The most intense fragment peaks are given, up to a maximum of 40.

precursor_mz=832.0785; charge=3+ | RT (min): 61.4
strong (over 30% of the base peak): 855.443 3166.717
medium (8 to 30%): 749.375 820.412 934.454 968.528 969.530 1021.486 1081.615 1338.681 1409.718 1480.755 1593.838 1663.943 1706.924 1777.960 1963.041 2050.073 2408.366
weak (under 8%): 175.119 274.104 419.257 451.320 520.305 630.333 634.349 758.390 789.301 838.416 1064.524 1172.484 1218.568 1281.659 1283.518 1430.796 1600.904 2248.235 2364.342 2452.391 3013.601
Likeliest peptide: [TMTpro]-NTNDANSC[Trioxidation]QIIIPQNQVNR
Certainty: 90%
Monoisotopic mass: 2493.2203 Da
Explained intensity: 48%
Bond coverage: 14 of 18
Identified fragments: 855.443 (y7); 820.412 (b5); 1081.615 (y9); 749.375 (b4); 934.454 (b6); 1021.486 (b7); 968.528 (y8); 1283.518 (b9-NH3); 634.349 (b3); 838.416 (y7-NH3); 630.333 (y5); 419.257 (b1); 1172.484 (b8); 175.119 (y1); 758.390 (y6); 520.305 (b2)

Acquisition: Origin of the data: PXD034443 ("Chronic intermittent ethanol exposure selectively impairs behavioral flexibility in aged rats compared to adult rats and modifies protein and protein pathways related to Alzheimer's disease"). Taxonomy: Rattus norvegicus. Conditions of this sample: material: hippocampus; time: aged (70 weeks old at start); tmt mix: ethanol gavage and water gavage rats; fraction: 14. Protease for the digest: trypsin. Instrument of acquisition: Q Exactive HF.